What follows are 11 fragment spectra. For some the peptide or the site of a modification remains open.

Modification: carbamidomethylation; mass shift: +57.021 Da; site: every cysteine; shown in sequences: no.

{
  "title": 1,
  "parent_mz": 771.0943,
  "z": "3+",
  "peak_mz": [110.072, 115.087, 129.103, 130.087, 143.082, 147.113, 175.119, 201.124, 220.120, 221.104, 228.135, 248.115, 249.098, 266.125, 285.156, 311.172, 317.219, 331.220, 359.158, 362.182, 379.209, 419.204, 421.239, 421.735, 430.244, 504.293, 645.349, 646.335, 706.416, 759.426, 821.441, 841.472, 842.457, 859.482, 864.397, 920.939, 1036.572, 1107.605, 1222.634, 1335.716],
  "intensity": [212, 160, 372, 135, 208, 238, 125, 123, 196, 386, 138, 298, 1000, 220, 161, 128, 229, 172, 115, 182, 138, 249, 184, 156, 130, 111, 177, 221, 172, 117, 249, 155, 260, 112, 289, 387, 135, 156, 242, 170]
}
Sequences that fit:
- QHLGINLTVIDASKDFLEGLK 99%
Mods: none; Bonds covered: 10 of 20; Taxon: Neurospora crassa
Matched peaks: Imm-H at 110.072; y1-H2O at 129.103; y1-NH3 at 130.087; y1 at 147.113; TV internal at 201.124; IN internal at 228.135; b2-H2O at 248.115; b2-NH3 at 249.098; b2 at 266.125; GIN internal at 285.156; y3 at 317.219; b3-NH3 at 362.182; b3 at 379.209; b4-NH3 at 419.204; b8-H2O++ at 430.244; b6-H2O at 645.349; b6-NH3 at 646.335; y6 at 706.416; y7 at 821.441; b8-H2O at 859.482; y9 at 1036.572; y10 at 1107.605; y11 at 1222.634; y12 at 1335.716

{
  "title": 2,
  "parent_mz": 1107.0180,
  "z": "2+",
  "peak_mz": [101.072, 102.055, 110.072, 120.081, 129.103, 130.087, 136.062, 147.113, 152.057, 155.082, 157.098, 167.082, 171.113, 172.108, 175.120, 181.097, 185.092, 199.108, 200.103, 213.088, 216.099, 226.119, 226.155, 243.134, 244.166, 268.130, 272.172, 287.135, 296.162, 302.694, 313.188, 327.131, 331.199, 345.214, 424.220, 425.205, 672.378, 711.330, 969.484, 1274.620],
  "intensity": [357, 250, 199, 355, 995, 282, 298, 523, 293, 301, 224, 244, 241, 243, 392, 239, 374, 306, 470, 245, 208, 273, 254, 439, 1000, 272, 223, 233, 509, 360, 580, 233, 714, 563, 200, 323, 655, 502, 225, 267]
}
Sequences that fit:
- QALESQALGFTGGNS[+79.9663]PMLSPK 90%
Mods: phosphorylation on S15; Bonds covered: 6 of 20; Taxon: Neurospora crassa
Matched peaks: a1 at 101.072; Imm-E at 102.055; Imm-F at 120.081; y1-H2O at 129.103; y1-NH3 at 130.087; y1 at 147.113; SP-CO internal at 157.098; SP-H2O internal at 167.082; LG internal at 171.113; a2 at 172.108; SP internal at 185.092; b2 at 200.103; SQ internal at 216.099; y2-H2O at 226.155; LE internal at 243.134; y2 at 244.166; SQA internal at 287.135; b3-NH3 at 296.162; b3 at 313.188; y3 at 331.199; b4-H2O at 424.220; b4-NH3 at 425.205; y6 at 672.378; b7-NH3 at 711.330; y10-H3PO4 at 969.484; y13-H3PO4 at 1274.620

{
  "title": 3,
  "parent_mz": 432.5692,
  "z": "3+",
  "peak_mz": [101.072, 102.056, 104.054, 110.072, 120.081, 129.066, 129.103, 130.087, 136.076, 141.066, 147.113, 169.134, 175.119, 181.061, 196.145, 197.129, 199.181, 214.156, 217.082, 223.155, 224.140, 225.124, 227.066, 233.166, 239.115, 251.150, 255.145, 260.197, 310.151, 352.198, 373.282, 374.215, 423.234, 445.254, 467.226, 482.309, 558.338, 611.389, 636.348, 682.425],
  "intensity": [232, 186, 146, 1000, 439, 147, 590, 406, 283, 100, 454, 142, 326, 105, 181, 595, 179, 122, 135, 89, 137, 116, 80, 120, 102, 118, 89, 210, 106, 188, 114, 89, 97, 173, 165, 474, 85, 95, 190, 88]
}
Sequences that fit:
- QLQDEATHILK 99%
Mods: none; Bonds covered: 5 of 10; Taxon: Neurospora crassa
Matched peaks: a1 at 101.072; Imm-E at 102.056; Imm-H at 110.072; y1-H2O at 129.103; y1-NH3 at 130.087; y1 at 147.113; a2 at 214.156; b2-H2O at 224.140; b2-NH3 at 225.124; y2 at 260.197; ATH internal at 310.151; b3-H2O at 352.198; y3 at 373.282; ATHI internal at 423.234; b4-H2O at 467.226; y5 at 611.389; y6 at 682.425

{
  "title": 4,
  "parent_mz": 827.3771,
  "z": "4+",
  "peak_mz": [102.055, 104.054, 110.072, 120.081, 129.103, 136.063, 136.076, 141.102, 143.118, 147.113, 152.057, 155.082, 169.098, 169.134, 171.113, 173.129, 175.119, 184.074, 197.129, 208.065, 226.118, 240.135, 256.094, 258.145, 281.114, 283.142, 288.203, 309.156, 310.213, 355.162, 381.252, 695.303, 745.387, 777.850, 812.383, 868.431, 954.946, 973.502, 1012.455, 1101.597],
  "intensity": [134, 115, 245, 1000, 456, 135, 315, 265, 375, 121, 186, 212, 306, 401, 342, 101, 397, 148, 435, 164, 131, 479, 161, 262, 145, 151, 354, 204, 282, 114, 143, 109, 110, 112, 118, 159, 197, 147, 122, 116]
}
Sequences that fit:
- EGSVPANINGEM[+15.9949]Y[+79.9663]ISDGDFIKDIEVNDLR 30%
- EGS[+79.9663]VPANINGEM[+15.9949]YISDGDFIKDIEVNDLR 25%
The doubt is over which residue is modified.
Matched peaks, assuming the first: a1 at 102.055; Imm-M at 104.054; Imm-F at 120.081; Imm-Y at 136.076; y1 at 175.119; b3-H2O at 256.094; PAN internal at 283.142; y2 at 288.203; b4-H2O at 355.162; y6 at 745.387; y15++ at 868.431; y8 at 973.502; y9 at 1101.597

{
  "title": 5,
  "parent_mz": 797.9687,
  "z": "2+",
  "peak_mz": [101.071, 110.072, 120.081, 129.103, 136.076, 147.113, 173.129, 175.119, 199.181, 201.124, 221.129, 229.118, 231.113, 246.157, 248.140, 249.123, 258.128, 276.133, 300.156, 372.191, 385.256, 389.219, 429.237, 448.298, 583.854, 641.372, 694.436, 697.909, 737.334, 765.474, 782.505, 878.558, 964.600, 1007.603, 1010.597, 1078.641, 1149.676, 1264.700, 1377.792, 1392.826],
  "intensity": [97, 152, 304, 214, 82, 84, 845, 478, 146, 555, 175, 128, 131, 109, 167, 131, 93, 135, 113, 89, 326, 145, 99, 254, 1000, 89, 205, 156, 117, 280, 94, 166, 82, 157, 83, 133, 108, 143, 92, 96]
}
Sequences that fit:
- SILDAAEIAGLRPLR 99%
Mods: none; Bonds covered: 7 of 14; Taxon: Neurospora crassa
Matched peaks: a2 at 173.129; y1 at 175.119; b2 at 201.124; LD internal at 229.118; LDA internal at 300.156; y3 at 385.256; b4 at 429.237; y8++ at 448.298; y11++ at 583.854; y12++ at 641.372; y6-NH3 at 694.436; y13++ at 697.909; y7-NH3 at 765.474; y7 at 782.505; y8-NH3 at 878.558; y9-NH3 at 1007.603; y10-NH3 at 1078.641; y11-NH3 at 1149.676; y12-NH3 at 1264.700; y13-NH3 at 1377.792

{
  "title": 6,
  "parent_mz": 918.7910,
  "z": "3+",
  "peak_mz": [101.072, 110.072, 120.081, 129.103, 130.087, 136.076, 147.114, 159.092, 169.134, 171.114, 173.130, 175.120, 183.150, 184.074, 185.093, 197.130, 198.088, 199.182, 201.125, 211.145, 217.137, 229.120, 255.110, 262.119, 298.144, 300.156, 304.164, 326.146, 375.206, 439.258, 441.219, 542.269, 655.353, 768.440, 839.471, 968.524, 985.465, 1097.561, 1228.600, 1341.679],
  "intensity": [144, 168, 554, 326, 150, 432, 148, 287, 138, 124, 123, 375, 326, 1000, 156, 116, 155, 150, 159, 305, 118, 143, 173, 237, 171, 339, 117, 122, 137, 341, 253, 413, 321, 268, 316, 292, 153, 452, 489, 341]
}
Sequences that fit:
- AGGGTTTNDPLLDSLLMEEALLTHER 90%
Mods: none; Bonds covered: 12 of 25; Taxon: Neurospora crassa
Matched peaks: a2 at 101.072; Imm-H at 110.072; SL-CO internal at 173.130; y1 at 175.120; PL-CO internal at 183.150; SL internal at 201.125; PL internal at 211.145; LD internal at 229.120; y2 at 304.164; b5-H2O at 326.146; DPLL internal at 439.258; y3 at 441.219; y4 at 542.269; y5 at 655.353; y6 at 768.440; y7 at 839.471; y8 at 968.524; b11 at 985.465; y9 at 1097.561; y10 at 1228.600; y11 at 1341.679

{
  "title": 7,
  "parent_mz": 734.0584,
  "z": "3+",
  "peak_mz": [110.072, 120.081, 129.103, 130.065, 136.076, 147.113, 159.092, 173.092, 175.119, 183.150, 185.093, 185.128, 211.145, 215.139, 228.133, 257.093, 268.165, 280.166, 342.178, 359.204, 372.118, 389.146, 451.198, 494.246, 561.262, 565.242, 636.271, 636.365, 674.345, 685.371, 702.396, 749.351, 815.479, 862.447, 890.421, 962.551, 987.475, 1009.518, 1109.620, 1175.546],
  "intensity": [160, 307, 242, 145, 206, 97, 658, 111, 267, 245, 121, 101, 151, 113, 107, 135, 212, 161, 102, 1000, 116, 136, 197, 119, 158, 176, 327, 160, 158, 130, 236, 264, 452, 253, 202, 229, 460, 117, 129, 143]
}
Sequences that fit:
- KFQALNIPISTPSEISDPSR 90%
Mods: none; Bonds covered: 9 of 19; Taxon: Neurospora crassa
Matched peaks: Imm-F at 120.081; y1 at 175.119; IP-CO internal at 183.150; PS internal at 185.093; AL internal at 185.128; IP internal at 211.145; LN internal at 228.133; y3-NH3 at 342.178; y3 at 359.204; y9++ at 494.246; y5 at 561.262; y6 at 674.345; b6-NH3 at 685.371; b6 at 702.396; b7 at 815.479; y8 at 890.421; y9 at 987.475; y11 at 1175.546

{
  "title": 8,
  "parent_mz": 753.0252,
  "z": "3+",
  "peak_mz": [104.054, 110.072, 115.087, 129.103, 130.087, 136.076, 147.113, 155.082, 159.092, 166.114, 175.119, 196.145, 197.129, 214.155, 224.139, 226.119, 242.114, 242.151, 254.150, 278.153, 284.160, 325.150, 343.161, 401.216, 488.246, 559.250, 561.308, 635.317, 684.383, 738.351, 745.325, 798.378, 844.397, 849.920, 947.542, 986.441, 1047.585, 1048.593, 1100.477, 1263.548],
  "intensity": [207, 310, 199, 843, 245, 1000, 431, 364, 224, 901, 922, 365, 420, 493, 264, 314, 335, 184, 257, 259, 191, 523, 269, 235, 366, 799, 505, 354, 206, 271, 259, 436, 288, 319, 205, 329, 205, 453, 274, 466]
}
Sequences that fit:
- TGREDWVTTSEYMAAVERR 90%
Mods: none; Bonds covered: 5 of 18; Taxon: Neurospora crassa
Matched peaks: Imm-M at 104.054; Imm-Y at 136.076; Imm-W at 159.092; y2++ at 166.114; y1 at 175.119; AAV internal at 242.151; b5 at 559.250; y6-NH3 at 684.383; b6 at 745.325; b7 at 844.397; y14++ at 849.920

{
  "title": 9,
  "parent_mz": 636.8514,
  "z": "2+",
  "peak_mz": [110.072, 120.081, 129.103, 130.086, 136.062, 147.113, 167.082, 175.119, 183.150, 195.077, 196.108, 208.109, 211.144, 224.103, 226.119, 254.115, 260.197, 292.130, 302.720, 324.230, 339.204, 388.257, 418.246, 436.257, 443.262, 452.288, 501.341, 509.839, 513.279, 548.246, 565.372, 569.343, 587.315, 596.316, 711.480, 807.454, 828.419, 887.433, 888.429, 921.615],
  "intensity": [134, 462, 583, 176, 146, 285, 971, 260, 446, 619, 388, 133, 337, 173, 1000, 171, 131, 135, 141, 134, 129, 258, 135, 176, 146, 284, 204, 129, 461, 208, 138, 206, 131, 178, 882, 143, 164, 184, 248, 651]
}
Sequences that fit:
- SS[+79.9663]PPIPIIGALK 80%
- S[+79.9663]SPPIPIIGALK 20%
The doubt is over which residue is modified.
Taxon: Neurospora crassa
Matched peaks, assuming the first: y1-H2O at 129.103; y1-NH3 at 130.086; y1 at 147.113; b3-H3PO4 at 254.115; y2 at 260.197; IPI internal at 324.230; y4 at 388.257; PIIGA internal at 452.288; y5 at 501.341; y10++ at 509.839; PIIGAL internal at 565.372; y7 at 711.480; y9 at 921.615

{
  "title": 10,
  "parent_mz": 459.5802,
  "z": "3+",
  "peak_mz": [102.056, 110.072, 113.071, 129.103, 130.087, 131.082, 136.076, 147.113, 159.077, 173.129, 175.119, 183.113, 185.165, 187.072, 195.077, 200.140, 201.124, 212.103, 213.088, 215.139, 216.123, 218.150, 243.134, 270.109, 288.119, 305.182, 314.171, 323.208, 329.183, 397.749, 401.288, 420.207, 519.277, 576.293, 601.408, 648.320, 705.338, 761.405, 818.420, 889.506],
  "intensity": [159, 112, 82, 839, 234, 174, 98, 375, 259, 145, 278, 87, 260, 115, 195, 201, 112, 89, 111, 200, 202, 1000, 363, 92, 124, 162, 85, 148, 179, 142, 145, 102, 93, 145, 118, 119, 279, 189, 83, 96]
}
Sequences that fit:
- TGETVKLEVDSAK 99%
Mods: none; Bonds covered: 10 of 12; Taxon: Neurospora crassa
Matched peaks: Imm-E at 102.056; y1-H2O at 129.103; y1-NH3 at 130.087; a2 at 131.082; y1 at 147.113; b2 at 159.077; y2-H2O at 200.140; y2-NH3 at 201.124; y2 at 218.150; b3-H2O at 270.109; b3 at 288.119; y3 at 305.182; y4 at 420.207; y5 at 519.277; y6 at 648.320; y7 at 761.405; y8 at 889.506

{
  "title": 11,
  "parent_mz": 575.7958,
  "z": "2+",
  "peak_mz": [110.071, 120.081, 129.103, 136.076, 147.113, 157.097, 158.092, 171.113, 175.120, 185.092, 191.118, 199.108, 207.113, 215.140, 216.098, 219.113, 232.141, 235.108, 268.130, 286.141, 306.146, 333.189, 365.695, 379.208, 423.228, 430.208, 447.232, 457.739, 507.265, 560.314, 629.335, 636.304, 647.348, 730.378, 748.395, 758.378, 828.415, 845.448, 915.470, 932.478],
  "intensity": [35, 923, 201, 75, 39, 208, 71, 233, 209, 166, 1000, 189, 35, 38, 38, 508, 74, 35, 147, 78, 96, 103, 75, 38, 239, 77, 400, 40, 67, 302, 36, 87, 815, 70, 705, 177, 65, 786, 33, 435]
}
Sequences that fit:
- AFSPTSINTGR 99%
Mods: none; Bonds covered: 9 of 10; Taxon: Neurospora crassa
Matched peaks: Imm-F at 120.081; SP-CO internal at 157.097; y1-NH3 at 158.092; PT-CO internal at 171.113; y1 at 175.120; SP internal at 185.092; a2 at 191.118; PT internal at 199.108; FS-CO internal at 207.113; NT internal at 216.098; b2 at 219.113; y2 at 232.141; FS internal at 235.108; SPT-H2O internal at 268.130; SPT internal at 286.141; b3 at 306.146; y3 at 333.189; y7-H2O++ at 365.695; y8++ at 423.228; y4-NH3 at 430.208; y4 at 447.232; y9-H2O++ at 457.739; y5 at 560.314; y6-H2O at 629.335; y6 at 647.348; y7-H2O at 730.378; y7 at 748.395; y8-NH3 at 828.415; y8 at 845.448; y9 at 932.478

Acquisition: The origin of the sample is Neurospora crassa. The protease here was trypsin. Spectrometer: Q Exactive.